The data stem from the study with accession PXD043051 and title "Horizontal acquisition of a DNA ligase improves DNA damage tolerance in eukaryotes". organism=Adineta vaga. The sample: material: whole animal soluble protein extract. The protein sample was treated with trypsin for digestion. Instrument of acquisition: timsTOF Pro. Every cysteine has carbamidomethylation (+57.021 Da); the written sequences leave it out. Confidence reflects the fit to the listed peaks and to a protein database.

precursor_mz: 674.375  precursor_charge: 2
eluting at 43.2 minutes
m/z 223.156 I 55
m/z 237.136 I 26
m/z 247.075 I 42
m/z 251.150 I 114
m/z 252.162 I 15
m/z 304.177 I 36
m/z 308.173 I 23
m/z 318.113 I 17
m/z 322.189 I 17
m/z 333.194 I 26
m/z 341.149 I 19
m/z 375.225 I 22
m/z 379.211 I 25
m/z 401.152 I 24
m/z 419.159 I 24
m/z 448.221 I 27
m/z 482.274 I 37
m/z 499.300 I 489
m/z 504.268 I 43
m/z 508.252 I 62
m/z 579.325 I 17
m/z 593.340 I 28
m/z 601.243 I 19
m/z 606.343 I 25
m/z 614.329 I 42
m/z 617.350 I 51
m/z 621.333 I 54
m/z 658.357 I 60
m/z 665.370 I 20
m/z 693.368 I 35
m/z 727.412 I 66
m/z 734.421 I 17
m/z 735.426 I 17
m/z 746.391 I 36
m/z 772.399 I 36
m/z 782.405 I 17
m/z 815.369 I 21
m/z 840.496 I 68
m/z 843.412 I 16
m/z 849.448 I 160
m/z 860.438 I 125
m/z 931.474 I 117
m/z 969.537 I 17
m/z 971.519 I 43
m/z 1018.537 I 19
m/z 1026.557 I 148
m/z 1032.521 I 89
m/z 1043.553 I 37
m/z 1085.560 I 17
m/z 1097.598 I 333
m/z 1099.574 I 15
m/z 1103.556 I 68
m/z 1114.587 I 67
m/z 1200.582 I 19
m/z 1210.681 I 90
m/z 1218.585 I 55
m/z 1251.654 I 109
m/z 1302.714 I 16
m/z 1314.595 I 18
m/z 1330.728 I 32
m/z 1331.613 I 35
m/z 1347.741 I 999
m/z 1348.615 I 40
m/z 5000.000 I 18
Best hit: HLAGELIDPNIR
Conf.: secure
Close rivals: none found
Modified residues: none | Molecular formula: C59H98N18O18 | Monoisotopic mass: 1346.7306 Da | Cleavages seen: 8 of 11 | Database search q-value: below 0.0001 | Measured neutral mass: 1346.735 Da | Residues whose order the peaks leave open: P9-R12
Ions assigned:
  223.156 a2
  251.150 b2
  304.177 b3-H2O
  322.189 b3
  379.211 b4
  482.274 y4-NH3
  499.300 y4
  508.252 b5
  593.340 a6
  614.329 y5
  621.333 b6
  665.370 parent-H2O++
  727.412 y6
  734.421 b7
  840.496 y7
  849.448 b8
  969.537 y8
  1026.557 y9
  1097.598 y10
  1210.681 y11
  1347.741 parent
Further peaks fit a co-eluting peptide: MDATANELEDIK [z=2] - b2 247.075, b3 318.113, y3 375.225, b4 419.159, y4 504.268, y5 617.350, y6 746.391, y7 860.438, y8 931.474, y9 1032.521, y10 1103.556, y11 1218.585